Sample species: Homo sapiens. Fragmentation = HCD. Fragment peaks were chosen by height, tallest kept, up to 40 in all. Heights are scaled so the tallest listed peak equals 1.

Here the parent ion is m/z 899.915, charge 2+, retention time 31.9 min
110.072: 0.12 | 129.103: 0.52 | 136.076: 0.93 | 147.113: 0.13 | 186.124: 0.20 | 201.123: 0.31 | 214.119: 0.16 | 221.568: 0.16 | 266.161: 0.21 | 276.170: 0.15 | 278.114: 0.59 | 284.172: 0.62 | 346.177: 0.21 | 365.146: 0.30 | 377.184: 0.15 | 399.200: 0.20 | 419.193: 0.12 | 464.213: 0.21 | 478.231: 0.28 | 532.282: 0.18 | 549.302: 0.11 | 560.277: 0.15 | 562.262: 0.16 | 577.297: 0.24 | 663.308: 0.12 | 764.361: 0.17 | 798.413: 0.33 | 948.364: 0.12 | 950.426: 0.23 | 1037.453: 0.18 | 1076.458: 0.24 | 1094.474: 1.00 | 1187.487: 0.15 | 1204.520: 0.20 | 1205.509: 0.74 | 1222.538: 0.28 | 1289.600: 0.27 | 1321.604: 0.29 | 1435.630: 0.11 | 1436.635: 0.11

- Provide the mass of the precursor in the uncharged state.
  From (m/z − 1.00728) × 2 we get 1797.815 Da.

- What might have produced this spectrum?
  1) LSYNVQGSGETTYDHK - 0.99

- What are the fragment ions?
  110.072 is imm(H); 129.103 is y1-H2O; 136.076 is imm(Y); 147.113 is y1; 186.124 is NV-CO internal; 201.123 is b2; 214.119 is NV internal; 266.161 is y2-H2O; 278.114 is YN internal; 284.172 is y2; 346.177 is b3-H2O; 365.146 is SYN internal; 377.184 is YNV internal; 399.200 is y3; 464.213 is SYNV internal; 478.231 is b4; 549.302 is a5; 560.277 is b5-NH3; 562.262 is y4; 577.297 is b5; 663.308 is y5; 764.361 is y6; 950.426 is y8; 1037.453 is y9; 1076.458 is y10-H2O; 1094.474 is y10; 1204.520 is y11-H2O; 1205.509 is y11-NH3; 1222.538 is y11; 1321.604 is y12